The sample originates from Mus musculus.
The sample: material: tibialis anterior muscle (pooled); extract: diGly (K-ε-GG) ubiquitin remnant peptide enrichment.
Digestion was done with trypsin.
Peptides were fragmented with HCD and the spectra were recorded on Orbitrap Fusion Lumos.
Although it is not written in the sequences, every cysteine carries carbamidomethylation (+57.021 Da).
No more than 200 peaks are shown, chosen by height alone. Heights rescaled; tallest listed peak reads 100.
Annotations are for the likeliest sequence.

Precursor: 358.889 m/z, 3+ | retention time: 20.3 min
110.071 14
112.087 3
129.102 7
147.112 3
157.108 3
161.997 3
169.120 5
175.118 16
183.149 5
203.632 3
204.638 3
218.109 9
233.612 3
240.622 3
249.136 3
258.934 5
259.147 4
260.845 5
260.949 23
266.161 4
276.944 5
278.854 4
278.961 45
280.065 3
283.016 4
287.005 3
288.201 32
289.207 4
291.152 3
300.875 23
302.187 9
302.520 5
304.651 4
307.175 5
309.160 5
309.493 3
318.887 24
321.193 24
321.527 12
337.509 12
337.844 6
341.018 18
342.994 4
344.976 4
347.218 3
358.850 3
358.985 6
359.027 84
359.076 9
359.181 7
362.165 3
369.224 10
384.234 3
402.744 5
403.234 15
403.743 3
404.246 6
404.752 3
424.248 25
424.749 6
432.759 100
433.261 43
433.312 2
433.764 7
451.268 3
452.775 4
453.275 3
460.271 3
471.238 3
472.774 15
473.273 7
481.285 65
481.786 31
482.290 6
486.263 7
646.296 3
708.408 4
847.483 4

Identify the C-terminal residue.
Arginine, written R.

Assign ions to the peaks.
mz,ion
175.118,y1
369.224,y3
384.234,y5^2
432.759,y6^2
481.285,y7^2
321.193,y7^3
157.108,y1-H2O
847.483,y6-NH3
424.248,y6-NH3^2
472.774,y7-NH3^2
183.149,a2
112.087,imm R-NH3
321.527,y7^3+i
424.749,y6-NH3^2+i
433.261,y6^2+i
433.764,y6^2+2i
473.273,y7-NH3^2+i
481.786,y7^2+i
482.290,y7^2+2i

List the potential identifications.
* IPPK[GG]RPPR, 0.98